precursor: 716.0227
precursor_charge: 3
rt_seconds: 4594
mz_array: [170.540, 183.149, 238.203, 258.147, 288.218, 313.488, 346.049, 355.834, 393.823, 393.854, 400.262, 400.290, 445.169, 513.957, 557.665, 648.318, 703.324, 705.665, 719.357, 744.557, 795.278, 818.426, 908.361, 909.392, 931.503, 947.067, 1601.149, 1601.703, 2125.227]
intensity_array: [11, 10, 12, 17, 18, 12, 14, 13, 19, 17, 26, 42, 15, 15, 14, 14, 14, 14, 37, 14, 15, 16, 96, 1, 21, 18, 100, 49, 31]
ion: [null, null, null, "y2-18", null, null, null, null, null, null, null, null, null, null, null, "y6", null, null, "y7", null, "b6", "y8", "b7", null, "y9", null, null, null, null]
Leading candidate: TPC(+57.02)FEC(+57.02)LPPLIVASGLDEK
Probability correct: 90%
Modified residues: carbamidomethylation on C3 and carbamidomethylation on C6; Chemical formula: C95H152N22O30S2; Calculated mass: 2145.0486 Da; Explained intensity: 31%; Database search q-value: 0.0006; From protein: Ubiquitin-like modifier-activating enzyme 5 (G4VPP3)

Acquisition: The sample analysed here came from Schistosoma mansoni. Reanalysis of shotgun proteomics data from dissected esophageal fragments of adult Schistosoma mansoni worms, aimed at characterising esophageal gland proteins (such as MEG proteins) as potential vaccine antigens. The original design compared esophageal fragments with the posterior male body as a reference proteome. The peptides come from proteins digested with trypsin. Data were collected on Q Exactive HF.